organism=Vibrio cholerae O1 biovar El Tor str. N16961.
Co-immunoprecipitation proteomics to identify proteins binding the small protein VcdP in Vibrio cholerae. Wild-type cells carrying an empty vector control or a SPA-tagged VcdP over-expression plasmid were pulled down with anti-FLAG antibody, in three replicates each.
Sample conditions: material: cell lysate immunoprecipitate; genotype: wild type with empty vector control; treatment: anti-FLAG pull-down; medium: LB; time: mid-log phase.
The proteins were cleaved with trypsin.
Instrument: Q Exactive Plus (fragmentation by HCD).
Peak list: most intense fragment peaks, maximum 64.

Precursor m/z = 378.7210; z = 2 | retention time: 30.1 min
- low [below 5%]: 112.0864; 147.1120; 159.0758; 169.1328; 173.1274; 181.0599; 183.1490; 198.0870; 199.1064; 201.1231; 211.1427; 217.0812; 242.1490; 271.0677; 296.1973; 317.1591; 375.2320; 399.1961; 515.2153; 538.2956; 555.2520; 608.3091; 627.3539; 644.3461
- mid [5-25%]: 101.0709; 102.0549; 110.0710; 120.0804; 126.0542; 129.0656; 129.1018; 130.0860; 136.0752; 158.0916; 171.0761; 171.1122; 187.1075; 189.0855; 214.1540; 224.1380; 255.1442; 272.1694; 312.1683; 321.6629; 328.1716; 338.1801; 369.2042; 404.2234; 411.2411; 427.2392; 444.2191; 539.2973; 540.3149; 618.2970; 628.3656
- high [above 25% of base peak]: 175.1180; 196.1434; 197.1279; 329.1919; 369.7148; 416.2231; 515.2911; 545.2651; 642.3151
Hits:
1. QIVSGPR: very strong
Modifications: none
Formula: C32H57N11O10
Theoretical neutral mass: 755.4290 Da
Precursor error: -2.0 ppm
Explained intensity: 47%
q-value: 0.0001
From protein: Protein HflC (hflC, Q9KV08)
Location: 138-144
Organism: Vibrio cholerae
Residues the ladder does not order: Q1-I2
Fragment ions:
ion	m/z
y4	416.2231
y5	515.2911
y3	329.1919
y1	175.1180
precursor-H2O^2	369.7148
a2	214.1540
y2	272.1694
b2-H2O	224.1380
y3-NH3	312.1683
y1-NH3	158.0916
y2-NH3	255.1442
a1	101.0709
internal VS	187.1075
imm. R-NH3	112.0864
y4-NH3	399.1961
b2	242.1490